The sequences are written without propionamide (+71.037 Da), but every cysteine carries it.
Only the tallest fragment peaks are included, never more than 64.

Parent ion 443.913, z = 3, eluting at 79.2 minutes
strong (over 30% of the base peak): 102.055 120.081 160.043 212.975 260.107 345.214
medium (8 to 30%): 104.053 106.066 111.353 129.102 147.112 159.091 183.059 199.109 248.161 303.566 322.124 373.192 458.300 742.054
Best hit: MQLWAEILPTK
ID confidence: confident
PTMs: none | Molecular formula: C62H100N14O16S | Matched intensity: 51% | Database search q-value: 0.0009 | Protein's organism: Bos taurus | Neutral mass: 1328.717 Da | Residues the ladder does not order: M1-Q2, W4-I7
Identified fragments: 147.112 -> y(1); 248.161 -> y(2); 345.214 -> y(3); 458.300 -> y(4); 260.107 -> b(2); 373.192 -> b(3); 129.102 -> y(1)-H2O; 102.055 -> E immonium; 104.053 -> M immonium; 159.091 -> W immonium

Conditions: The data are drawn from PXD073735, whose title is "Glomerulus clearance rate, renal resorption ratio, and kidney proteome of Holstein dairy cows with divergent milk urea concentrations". Sample origin: Bos taurus. Sample details: strain: German Holstein; material: kidney cortex and medulla; medium: total mixed ration, 15% crude protein. The peptides result from digestion with trypsin. What were the spectra measured on? Q Exactive HF.